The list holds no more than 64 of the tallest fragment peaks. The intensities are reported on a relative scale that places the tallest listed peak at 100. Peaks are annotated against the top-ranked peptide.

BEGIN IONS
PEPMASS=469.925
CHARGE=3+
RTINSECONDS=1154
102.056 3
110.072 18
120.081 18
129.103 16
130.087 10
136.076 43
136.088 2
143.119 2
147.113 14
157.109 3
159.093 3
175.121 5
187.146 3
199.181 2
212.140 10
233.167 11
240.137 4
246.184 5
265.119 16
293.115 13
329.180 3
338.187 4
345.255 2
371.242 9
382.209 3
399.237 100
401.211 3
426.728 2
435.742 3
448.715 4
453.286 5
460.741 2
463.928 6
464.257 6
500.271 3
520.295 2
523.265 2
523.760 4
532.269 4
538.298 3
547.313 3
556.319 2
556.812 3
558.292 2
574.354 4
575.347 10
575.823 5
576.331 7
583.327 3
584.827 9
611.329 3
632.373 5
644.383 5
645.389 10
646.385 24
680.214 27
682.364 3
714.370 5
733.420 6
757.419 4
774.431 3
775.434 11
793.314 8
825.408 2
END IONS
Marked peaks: 147.113 is y1+ | 246.184 is y2+ | 345.255 is y3+ | 632.373 is y6+ | 733.420 is y7+ | 435.742 is y8++ | 556.319 is y11++ | 584.827 is y12++ | 240.137 is b3+ | 538.298 is b7+ | 338.187 is b8++ | 532.269 is b12++ | 129.103 is y1-H2O+ | 130.087 is y1-NH3+ | 547.313 is y11-H2O++ | 575.823 is y12-H2O++ | 520.295 is b7-H2O+ | 329.180 is b8-H2O++ | 523.265 is b12-H2O++ | 212.140 is a3+ | 463.928 is precursor-H2O+++ | 464.257 is precursor-NH3+++ | 102.056 is immonium E | 110.072 is immonium H
Proposed sequence: GS(-h2o)LGGLAHTTGEVVK (80%)
Neutral mass: 1406.753 Da

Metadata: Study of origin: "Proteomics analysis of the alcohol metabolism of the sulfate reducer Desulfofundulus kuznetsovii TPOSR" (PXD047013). The sample was obtained from Desulfofundulus sp. TPOSR. Sample conditions: strain: TPOSR (DSM 110707); genome: GCF_011393055.1; material: cells; treatment: lactate (20 mM) as electron donor; time: mid-exponential phase. Proteins were cut into peptides with trypsin. Acquisition details: instrument Orbitrap Exploris 480, fragmentation HCD.